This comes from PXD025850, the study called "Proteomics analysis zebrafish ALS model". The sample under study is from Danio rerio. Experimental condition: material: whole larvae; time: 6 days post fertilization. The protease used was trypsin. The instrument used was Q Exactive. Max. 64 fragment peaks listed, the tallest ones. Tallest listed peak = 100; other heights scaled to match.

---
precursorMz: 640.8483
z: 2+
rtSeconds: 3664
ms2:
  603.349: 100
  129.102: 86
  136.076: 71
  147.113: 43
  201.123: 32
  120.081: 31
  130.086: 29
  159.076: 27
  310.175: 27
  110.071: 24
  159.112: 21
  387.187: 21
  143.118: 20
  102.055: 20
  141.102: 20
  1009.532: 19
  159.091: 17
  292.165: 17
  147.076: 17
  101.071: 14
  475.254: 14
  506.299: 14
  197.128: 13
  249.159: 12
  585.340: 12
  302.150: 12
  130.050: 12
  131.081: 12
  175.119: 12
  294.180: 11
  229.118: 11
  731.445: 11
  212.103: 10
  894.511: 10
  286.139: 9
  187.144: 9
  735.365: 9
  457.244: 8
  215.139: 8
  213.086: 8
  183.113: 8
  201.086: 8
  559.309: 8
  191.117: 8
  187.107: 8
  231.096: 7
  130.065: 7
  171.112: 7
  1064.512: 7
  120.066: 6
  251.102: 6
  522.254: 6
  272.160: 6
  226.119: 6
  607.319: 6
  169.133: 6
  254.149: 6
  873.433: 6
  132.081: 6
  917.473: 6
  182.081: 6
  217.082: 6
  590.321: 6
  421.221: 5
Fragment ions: 147.113 y1 | 310.175 y2 | 506.299 y4 | 603.349 y5 | 731.445 y6 | 894.511 y7 | 1009.532 y8 | 590.321 y10++ | 159.076 b2 | 272.160 b3 | 387.187 b4 | 129.102 y1-H2O | 130.086 y1-NH3 | 292.165 y2-H2O | 254.149 b3-H2O | 131.081 a2 | 286.139 internal GID | 294.180 internal PPV | 457.244 internal PPVY | 136.076 imm Y
Candidate sequences:
1) TGIDYKPPVYK (confidence 0.99)
Theoretical neutral mass: 1279.6812 Da; Precursor mass error: +0.6 ppm; Matched intensity: 52%; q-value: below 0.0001; Protein match: Myosin-binding protein H (mybphb, A6H8Q3); Position in protein: 411-421; Precursor neutral mass: 1279.682 Da